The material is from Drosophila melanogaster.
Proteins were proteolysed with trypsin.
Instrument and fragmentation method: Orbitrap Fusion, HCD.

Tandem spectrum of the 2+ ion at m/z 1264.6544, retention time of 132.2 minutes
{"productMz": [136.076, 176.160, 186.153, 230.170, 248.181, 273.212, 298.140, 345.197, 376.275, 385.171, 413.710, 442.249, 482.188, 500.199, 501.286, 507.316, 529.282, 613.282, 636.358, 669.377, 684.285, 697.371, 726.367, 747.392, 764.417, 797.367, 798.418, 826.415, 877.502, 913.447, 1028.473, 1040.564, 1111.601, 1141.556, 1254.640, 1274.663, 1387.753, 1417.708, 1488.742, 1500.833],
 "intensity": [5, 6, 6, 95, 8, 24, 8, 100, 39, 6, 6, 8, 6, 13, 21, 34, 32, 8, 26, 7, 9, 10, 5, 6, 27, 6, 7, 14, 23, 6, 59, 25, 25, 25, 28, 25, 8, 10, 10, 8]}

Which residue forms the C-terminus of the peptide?
It is lysine (K).

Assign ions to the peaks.
376.28 y_1 +K(tmt) | 507.32 y_2 +M | 636.36 y_3 +E | 764.42 y_4 +Q | 877.50 y_5 +L | 1040.56 y_6 +Y | 1111.60 y_7 +A | 1274.66 y_8 +Y | 1387.75 y_9 +I | 1500.83 y_10 +L | 345.20 b_1 +(tmt)-D | 442.25 b_2 +P | 529.28 b_3 +S | 697.37 b_5 +PA | 826.42 b_6 +E | 913.45 b_7 +S | 1028.47 b_8 +D | 1141.56 b_9 +L | 1254.64 b_10 +I | 1417.71 b_11 +Y | 1488.74 b_12 +A | 747.39 y_4-NH3 | 501.29 a_3 | 669.38 a_5 | 798.42 a_6 | 298.14 internal PAE | 385.17 internal SPAE | 500.20 internal PAESD | 613.28 internal PAESDL | 136.08 Imm-Y | 230.17 tag ion

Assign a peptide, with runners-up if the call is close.
1. (tmt)-DPSPAESDLIYAYLQEMK(tmt) [high]

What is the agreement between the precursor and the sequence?
Since the calculated m/z is 1264.6534, the error works out to +0.8 ppm.

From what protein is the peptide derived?
Probable cytochrome P450 305a1 (Cyp305a1, Q9VW43), residues 266 to 283.